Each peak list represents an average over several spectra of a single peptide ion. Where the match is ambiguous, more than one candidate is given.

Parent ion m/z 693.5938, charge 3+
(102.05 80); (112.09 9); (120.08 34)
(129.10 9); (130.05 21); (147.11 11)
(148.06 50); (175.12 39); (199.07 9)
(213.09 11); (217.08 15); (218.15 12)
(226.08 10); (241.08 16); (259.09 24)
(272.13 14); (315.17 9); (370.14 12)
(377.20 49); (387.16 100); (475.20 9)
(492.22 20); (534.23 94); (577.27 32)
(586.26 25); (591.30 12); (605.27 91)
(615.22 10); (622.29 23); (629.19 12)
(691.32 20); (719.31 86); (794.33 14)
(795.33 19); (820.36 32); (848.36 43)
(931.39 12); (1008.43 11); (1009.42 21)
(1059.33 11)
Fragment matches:
102.05 Imm-E
112.09 Imm-R-NH3
120.08 Imm-F
130.05 y1-H2O
148.06 y1
272.13 b2
370.14 b3-NH3
387.16 b3
475.20 b8²⁺
534.23 b4
577.27 a5
605.27 b5
691.32 a6
719.31 b6
820.36 a7
848.36 b7
931.39 b8-H2O
1059.33 y10
Best candidate: RDDFANETADDAEAGDSEE and a sodium ion in place of a proton (+21.982 Da), position not fixed by the fragments, confident, 99%
Taxon: Escherichia coli

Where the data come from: Organism(s): Escherichia coli. The fragments were produced by HCD.